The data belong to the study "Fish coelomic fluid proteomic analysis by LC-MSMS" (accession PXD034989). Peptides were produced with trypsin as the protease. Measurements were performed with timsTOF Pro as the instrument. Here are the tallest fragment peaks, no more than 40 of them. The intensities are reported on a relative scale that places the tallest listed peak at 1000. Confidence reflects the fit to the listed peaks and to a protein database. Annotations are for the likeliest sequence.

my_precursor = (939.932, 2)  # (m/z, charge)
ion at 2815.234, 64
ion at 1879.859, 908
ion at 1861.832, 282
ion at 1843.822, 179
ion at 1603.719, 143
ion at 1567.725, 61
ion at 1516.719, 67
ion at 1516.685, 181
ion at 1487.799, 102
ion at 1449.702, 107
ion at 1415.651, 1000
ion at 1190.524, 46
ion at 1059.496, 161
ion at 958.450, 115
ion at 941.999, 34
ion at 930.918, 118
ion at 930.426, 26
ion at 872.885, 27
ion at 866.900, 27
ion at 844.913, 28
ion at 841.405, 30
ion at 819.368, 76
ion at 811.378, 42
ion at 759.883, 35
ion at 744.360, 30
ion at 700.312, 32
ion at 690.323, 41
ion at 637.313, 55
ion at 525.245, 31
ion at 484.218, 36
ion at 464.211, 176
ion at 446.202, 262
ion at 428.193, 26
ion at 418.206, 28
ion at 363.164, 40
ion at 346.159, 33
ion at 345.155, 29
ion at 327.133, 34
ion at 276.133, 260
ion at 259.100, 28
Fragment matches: y5 (637.31) | y7 (811.38) | y8 (958.45) | y9 (1059.50) | y10 (1190.52) | y12 (1415.65) | y13 (1516.69) | y14 (1603.72) | b2 (276.13) | b3 (363.16) | b4 (464.21) | b3-18 (345.16) | b4-18 (446.20) | prec-18^2 (930.92)
Best candidate: FQSTPQMTFSSDFEVK
Probability: 99%
Next best: none
Elemental formula: C84H123N19O28S | Observed mass: 1877.849 Da